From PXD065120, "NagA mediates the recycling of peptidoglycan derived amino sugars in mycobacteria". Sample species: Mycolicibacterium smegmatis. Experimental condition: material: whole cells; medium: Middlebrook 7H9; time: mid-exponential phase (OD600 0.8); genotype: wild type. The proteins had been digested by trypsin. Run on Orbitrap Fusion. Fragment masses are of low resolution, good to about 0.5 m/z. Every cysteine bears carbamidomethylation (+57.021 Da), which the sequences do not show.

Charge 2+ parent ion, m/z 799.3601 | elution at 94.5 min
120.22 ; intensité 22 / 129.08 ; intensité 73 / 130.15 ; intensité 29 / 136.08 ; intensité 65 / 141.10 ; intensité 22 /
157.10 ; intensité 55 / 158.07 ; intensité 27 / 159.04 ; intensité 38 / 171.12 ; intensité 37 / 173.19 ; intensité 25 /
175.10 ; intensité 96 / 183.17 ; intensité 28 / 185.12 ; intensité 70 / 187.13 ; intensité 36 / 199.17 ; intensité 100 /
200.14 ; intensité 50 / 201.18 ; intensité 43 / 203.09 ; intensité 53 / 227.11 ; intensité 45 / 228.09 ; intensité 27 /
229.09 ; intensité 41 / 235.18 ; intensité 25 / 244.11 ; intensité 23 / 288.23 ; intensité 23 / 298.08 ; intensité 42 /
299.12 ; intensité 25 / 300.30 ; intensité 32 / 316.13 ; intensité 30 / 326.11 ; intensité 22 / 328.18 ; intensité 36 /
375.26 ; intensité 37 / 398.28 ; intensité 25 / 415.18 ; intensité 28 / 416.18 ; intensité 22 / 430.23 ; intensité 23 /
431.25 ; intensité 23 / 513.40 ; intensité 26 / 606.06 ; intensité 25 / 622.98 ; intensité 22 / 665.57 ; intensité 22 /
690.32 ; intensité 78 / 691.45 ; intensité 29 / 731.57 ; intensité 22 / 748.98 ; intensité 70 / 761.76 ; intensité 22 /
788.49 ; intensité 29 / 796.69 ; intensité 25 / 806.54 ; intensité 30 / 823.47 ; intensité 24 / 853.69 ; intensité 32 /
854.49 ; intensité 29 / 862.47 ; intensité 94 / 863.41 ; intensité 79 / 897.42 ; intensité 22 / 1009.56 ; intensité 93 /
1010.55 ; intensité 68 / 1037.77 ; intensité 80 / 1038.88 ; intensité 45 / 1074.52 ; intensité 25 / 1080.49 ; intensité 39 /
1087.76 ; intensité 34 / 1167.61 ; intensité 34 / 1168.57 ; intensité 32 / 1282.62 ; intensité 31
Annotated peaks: y2+ 288.23, y3+ 375.26, y5+ 690.32, y7+ 862.47, y8+ 1009.56, y9+ 1080.49, y10+ 1167.61, y11+ 1282.62, b2+ 203.09, b3+ 316.13, b4+ 431.25, y1-H2O+ 157.10, b2-H2O+ 185.12, b3-H2O+ 298.08, y1+ or a2+ 175.10, F immonium 120.22, W immonium 159.04, y5+ isotope 691.45, y8+ isotope 1010.55, y10+ isotope 1168.57
Assignment: SDLDSAFGDWESIR, probability 99%
Modifications: none | Chemical formula: C69H100N18O26 | Mass error: +0.0 ppm | Matched intensity: 39% | Bonds covered: 9 of 13 | Measured neutral mass: 1596.706 Da | Stretches of unproven order: S1-D2, G8-D9, W10-E11, I13-R14